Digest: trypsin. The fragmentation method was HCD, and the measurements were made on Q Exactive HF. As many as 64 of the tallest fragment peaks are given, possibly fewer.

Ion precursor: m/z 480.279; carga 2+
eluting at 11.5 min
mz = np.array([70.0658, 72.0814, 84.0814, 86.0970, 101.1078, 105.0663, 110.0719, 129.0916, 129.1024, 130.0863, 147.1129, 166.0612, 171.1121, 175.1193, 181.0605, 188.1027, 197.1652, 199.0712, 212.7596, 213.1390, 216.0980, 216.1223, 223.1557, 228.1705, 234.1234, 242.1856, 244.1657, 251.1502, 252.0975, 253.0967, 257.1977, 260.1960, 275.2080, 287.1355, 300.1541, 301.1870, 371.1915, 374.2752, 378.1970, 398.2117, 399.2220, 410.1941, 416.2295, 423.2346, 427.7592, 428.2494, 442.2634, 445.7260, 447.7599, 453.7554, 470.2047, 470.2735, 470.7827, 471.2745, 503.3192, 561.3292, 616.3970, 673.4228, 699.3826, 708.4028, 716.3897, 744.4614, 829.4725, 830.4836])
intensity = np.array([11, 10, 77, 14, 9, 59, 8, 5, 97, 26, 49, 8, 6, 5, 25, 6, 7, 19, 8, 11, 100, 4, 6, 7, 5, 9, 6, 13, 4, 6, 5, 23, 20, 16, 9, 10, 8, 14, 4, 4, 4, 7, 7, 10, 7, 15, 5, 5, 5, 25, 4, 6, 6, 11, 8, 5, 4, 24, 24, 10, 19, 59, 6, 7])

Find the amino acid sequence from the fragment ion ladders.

The 2+ precursor at m/z 480.279 corresponds to a neutral mass of 958.543 Da.

The y series is read from the C-terminus and starts from water plus a proton (19.018):
y1 147.1129: +128.0951 = K
y2 275.2080: +128.0951 = K
y3 374.2752: +99.0672 = V
y4 503.3192: +129.0440 = E
y5 616.3970: +113.0778 = L/I
y6 673.4228: +57.0258 = G
y7 744.4614: +71.0386 = A
The gap from the last y ion to the whole peptide (MH+) is 215.09, which corresponds to perhaps N + T, or Q + S (order unknown)

b ladder, read from the N-terminal end, beginning with a proton (1.007):
b2 216.0980: +215.0907 = perhaps N + T, or Q + S (order unknown)
b3 287.1355: +71.0375 = A

Sequence with mass gaps: (215.0907 Da)AGLEVKK. Read L as L or I.

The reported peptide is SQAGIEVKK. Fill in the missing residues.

SQ weighs 215.091, for the gap of 215.0907.
The whole peptide comes to 958.545 Da, against 958.543 measured.

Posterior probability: 99%
Peak assignments: immonium V = 72.0814, immonium K-NH3 = 84.0814, immonium L/I = 86.0970, immonium K = 101.1078, y1-H2O = 129.1024, y1-NH3 = 130.0863, y1 = 147.1129, a2 = 188.1027, b2-NH3 = 199.0712, b2 = 216.0980, y2-H2O = 257.1977, y2 = 275.2080, b3 = 287.1355, int(GIE) = 300.1541, int(AGIE) = 371.1915, y3 = 374.2752, int(GIEV) = 399.2220, y8-H2O++ = 427.7592, y8-NH3++ = 428.2494, prec-H2O++ = 471.2745, y4 = 503.3192, y5 = 616.3970, y6 = 673.4228, y7 = 744.4614